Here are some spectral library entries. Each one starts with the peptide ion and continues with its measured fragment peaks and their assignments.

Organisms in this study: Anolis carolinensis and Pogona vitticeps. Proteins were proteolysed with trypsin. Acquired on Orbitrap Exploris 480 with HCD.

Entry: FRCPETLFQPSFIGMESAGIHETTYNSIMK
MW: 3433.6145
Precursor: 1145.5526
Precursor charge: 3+
m/z: 110.072; Int: 23 [imm(H)]
m/z: 120.081; Int: 50 [imm(F)]
m/z: 127.324; Int: 9
m/z: 127.361; Int: 13
m/z: 127.398; Int: 8
m/z: 129.103; Int: 28 [y1-H2O]
m/z: 130.087; Int: 14 [y1-NH3]
m/z: 136.077; Int: 9 [imm(Y)]
m/z: 138.056; Int: 7
m/z: 147.113; Int: 32 [y1]
m/z: 167.083; Int: 7
m/z: 226.117; Int: 6
m/z: 260.144; Int: 7 [y2-H2O]
m/z: 276.134; Int: 11 [int(FQ)]
m/z: 278.154; Int: 52 [y2]
m/z: 304.175; Int: 8 [b2]
m/z: 314.152; Int: 9 [int(PSF-H2O)]
m/z: 332.161; Int: 8 [int(PSF)]
m/z: 391.238; Int: 8 [y3]
m/z: 445.248; Int: 6 [int(PSFI)]
m/z: 478.272; Int: 12 [y4]
m/z: 497.747; Int: 8 [b8++]
m/z: 561.776; Int: 8 [b9++]
m/z: 562.277; Int: 10 [b9++ isotope]
m/z: 592.316; Int: 13 [y5]
m/z: 612.291; Int: 38 [y10++]
m/z: 633.291; Int: 13 [b5]
m/z: 645.313; Int: 6 [b11-NH3++]
m/z: 697.346; Int: 14 [y12++]
m/z: 718.348; Int: 8 [b12-H2O++]
m/z: 727.358; Int: 6 [b12++]
m/z: 732.865; Int: 8 [y13++]
m/z: 733.366; Int: 8 [y13++ isotope]
m/z: 734.342; Int: 11 [b6]
m/z: 755.377; Int: 9 [y6]
m/z: 776.382; Int: 16 [y14++]
m/z: 784.391; Int: 7
m/z: 812.400; Int: 11 [b14++]
m/z: 819.415; Int: 6
m/z: 841.403; Int: 6
m/z: 847.417; Int: 36 [b7]
m/z: 849.408; Int: 6
m/z: 856.428; Int: 12 [y7]
m/z: 934.937; Int: 12 [y17++]
m/z: 957.474; Int: 24 [y8]
m/z: 959.470; Int: 6
m/z: 966.489; Int: 7 [a8]
m/z: 974.454; Int: 6
m/z: 977.453; Int: 11 [b8-NH3]
m/z: 991.476; Int: 8 [y18++]
m/z: 994.486; Int: 39 [b8]
m/z: 1050.508; Int: 7
m/z: 1050.988; Int: 6
m/z: 1065.518; Int: 6
m/z: 1086.522; Int: 29 [y9]
m/z: 1094.554; Int: 11 [a9]
m/z: 1095.543; Int: 8
m/z: 1098.548; Int: 6
m/z: 1107.547; Int: 7
m/z: 1122.545; Int: 100 [b9]
m/z: 1139.542; Int: 10 [p-H2O+++]
m/z: 1139.885; Int: 33 [p-NH3+++]
m/z: 1157.060; Int: 18 [y21++]
m/z: 1161.571; Int: 6
m/z: 1175.072; Int: 8 [b21++]
m/z: 1175.564; Int: 14 [b21++ isotope]
m/z: 1223.578; Int: 39 [y10]
m/z: 1225.569; Int: 14
m/z: 1226.597; Int: 7
m/z: 1239.578; Int: 11 [b22++]
m/z: 1240.101; Int: 14
m/z: 1288.627; Int: 6 [b11-H2O]
m/z: 1290.621; Int: 8
m/z: 1306.650; Int: 11 [b11]
m/z: 1332.125; Int: 6 [b24-NH3++]
m/z: 1336.650; Int: 6 [y11]
m/z: 1393.697; Int: 23 [y12]
m/z: 1394.674; Int: 20
m/z: 1422.668; Int: 7
m/z: 1425.707; Int: 7 [a12]
m/z: 1453.701; Int: 19 [b12]
m/z: 1464.721; Int: 8 [y13]
m/z: 1465.733; Int: 12 [y13 isotope]
m/z: 1479.182; Int: 7 [b26++]
m/z: 1479.686; Int: 14 [b26++ isotope]
m/z: 1513.697; Int: 12 [b27-H2O++]
m/z: 1522.712; Int: 7 [b27++]
m/z: 1523.208; Int: 20 [b27++ isotope]
m/z: 1551.760; Int: 17 [y14]
m/z: 1565.743; Int: 6
m/z: 1566.776; Int: 16 [b13]
m/z: 1570.745; Int: 13 [b28-NH3++]
m/z: 1579.748; Int: 13
m/z: 1624.806; Int: 8
m/z: 1645.269; Int: 9
m/z: 1680.797; Int: 8 [y15]
m/z: 1868.869; Int: 16 [y17]
m/z: 1870.832; Int: 9
m/z: 1884.904; Int: 6
m/z: 2213.069; Int: 7
//
Confidence: confident

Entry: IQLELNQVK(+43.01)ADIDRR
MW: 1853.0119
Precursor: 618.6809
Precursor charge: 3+
m/z: 110.072; Int: 3
m/z: 112.087; Int: 2 [imm(R-NH3)]
m/z: 112.248; Int: 2
m/z: 120.081; Int: 2
m/z: 127.088; Int: 2
m/z: 129.092; Int: 2
m/z: 129.102; Int: 11
m/z: 131.118; Int: 36
m/z: 131.130; Int: 3
m/z: 136.076; Int: 6
m/z: 147.114; Int: 2
m/z: 159.706; Int: 2
m/z: 166.114; Int: 9 [y2++]
m/z: 175.119; Int: 16 [y1]
m/z: 196.146; Int: 2
m/z: 197.129; Int: 9
m/z: 208.098; Int: 6
m/z: 214.155; Int: 8 [a2]
m/z: 215.139; Int: 3 [int(LE-CO)]
m/z: 225.124; Int: 23 [b2-NH3]
m/z: 226.102; Int: 5
m/z: 228.136; Int: 3 [int(LN)]
m/z: 242.120; Int: 4
m/z: 242.151; Int: 56 [b2]
m/z: 243.135; Int: 7 [int(LE)]
m/z: 280.167; Int: 3 [y4++]
m/z: 313.211; Int: 4 [y2-H2O]
m/z: 331.221; Int: 30 [y2]
m/z: 342.506; Int: 2
m/z: 354.169; Int: 4
m/z: 355.236; Int: 5 [b3]
m/z: 356.189; Int: 3
m/z: 374.207; Int: 2
m/z: 429.224; Int: 2 [y3-NH3]
m/z: 458.753; Int: 2 [y7++]
m/z: 466.269; Int: 2 [b4-H2O]
m/z: 508.287; Int: 4 [y8++]
m/z: 541.321; Int: 4 [y4-H2O]
m/z: 559.334; Int: 14 [y4]
m/z: 560.645; Int: 12
m/z: 563.804; Int: 3 [y9-NH3++]
m/z: 566.305; Int: 2
m/z: 569.309; Int: 5
m/z: 572.317; Int: 6 [y9++]
m/z: 574.984; Int: 12
m/z: 584.304; Int: 3
m/z: 592.667; Int: 2
m/z: 598.323; Int: 3
m/z: 599.325; Int: 5
m/z: 603.801; Int: 3
m/z: 607.837; Int: 10
m/z: 612.802; Int: 2
m/z: 613.318; Int: 3
m/z: 620.823; Int: 9 [y10-NH3++]
m/z: 629.340; Int: 13 [y10++]
m/z: 635.337; Int: 2
m/z: 646.600; Int: 2
m/z: 657.339; Int: 3 [y5-NH3]
m/z: 664.381; Int: 19
m/z: 677.371; Int: 10 [y11-NH3++]
m/z: 678.359; Int: 3
m/z: 685.881; Int: 18 [y11++]
m/z: 719.888; Int: 6
m/z: 728.372; Int: 5 [y6-NH3]
m/z: 728.898; Int: 30
m/z: 732.887; Int: 3
m/z: 733.375; Int: 3
m/z: 741.404; Int: 4 [y12-H2O++]
m/z: 741.888; Int: 15 [y12-NH3++]
m/z: 745.397; Int: 2 [y6]
m/z: 750.405; Int: 22 [y12++]
m/z: 755.889; Int: 3
m/z: 767.928; Int: 3
m/z: 776.430; Int: 5
m/z: 776.930; Int: 10
m/z: 780.899; Int: 3
m/z: 785.282; Int: 2
m/z: 785.440; Int: 100
m/z: 789.925; Int: 3
m/z: 798.430; Int: 39 [y13-NH3++]
m/z: 804.434; Int: 2
m/z: 806.944; Int: 72 [y13++]
m/z: 807.137; Int: 3
m/z: 808.434; Int: 3
m/z: 832.454; Int: 3
m/z: 840.460; Int: 5 [b14++]
m/z: 840.958; Int: 21
m/z: 849.473; Int: 13
m/z: 853.937; Int: 8
m/z: 854.451; Int: 7
m/z: 861.973; Int: 3 [y14-H2O++]
m/z: 862.458; Int: 19 [y14-NH3++]
m/z: 870.977; Int: 10 [y14++]
m/z: 882.456; Int: 3
m/z: 900.468; Int: 2
m/z: 1126.592; Int: 2 [y9-NH3]
m/z: 1239.685; Int: 3
m/z: 1240.673; Int: 3
m/z: 1282.688; Int: 3
m/z: 1393.734; Int: 2
//
Confidence: fairly confident